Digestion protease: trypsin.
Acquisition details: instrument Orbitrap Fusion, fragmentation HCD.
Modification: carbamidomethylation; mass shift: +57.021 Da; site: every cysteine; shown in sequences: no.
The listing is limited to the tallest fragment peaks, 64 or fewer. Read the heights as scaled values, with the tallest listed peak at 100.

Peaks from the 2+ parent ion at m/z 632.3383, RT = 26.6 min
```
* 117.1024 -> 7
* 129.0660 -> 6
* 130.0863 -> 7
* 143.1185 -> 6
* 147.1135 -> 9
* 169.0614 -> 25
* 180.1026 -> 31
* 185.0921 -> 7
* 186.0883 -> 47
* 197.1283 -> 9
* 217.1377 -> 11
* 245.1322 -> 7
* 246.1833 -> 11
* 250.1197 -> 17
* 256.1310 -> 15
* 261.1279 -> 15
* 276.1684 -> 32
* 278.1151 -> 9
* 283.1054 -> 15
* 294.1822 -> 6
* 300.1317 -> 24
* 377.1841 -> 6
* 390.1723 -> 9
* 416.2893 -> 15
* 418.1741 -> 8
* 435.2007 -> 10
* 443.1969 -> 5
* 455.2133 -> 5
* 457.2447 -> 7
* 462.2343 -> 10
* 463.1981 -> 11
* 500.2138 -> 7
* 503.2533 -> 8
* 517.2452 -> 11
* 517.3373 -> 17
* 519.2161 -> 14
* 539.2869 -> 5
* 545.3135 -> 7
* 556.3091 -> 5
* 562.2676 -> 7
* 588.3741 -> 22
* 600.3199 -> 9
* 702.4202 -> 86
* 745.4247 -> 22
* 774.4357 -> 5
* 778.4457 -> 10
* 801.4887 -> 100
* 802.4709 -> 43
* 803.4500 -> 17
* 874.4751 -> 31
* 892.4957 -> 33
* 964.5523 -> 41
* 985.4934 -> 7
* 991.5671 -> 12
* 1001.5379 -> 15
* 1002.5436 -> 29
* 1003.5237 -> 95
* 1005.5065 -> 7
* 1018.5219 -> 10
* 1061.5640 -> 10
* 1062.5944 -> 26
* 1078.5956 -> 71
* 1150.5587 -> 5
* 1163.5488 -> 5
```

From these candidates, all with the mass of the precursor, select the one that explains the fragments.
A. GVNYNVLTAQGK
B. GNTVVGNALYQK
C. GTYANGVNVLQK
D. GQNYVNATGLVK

D, GQNYVNATGLVK. Ion types: b and y; matched: 1 for A, 3 for B, 1 for C and 13 for D.

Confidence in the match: confident
Fragment assignments: 147.11 (y1 +K); 246.18 (y2 +V); 416.29 (y4 +GL); 517.34 (y5 +T); 588.37 (y6 +A); 702.42 (y7 +N); 801.49 (y8 +V); 964.55 (y9 +Y); 1078.60 (y10 +N); 186.09 (b2 +GQ); 300.13 (b3 +N); 463.20 (b4 +Y); 562.27 (b5 +V); 130.09 (y1-NH3); 1061.56 (y10-NH3); 169.06 (b2-NH3); 283.11 (b3-NH3); 435.20 (a4); 250.12 (int NY-CO); 278.12 (int NY); 377.18 (int NYV)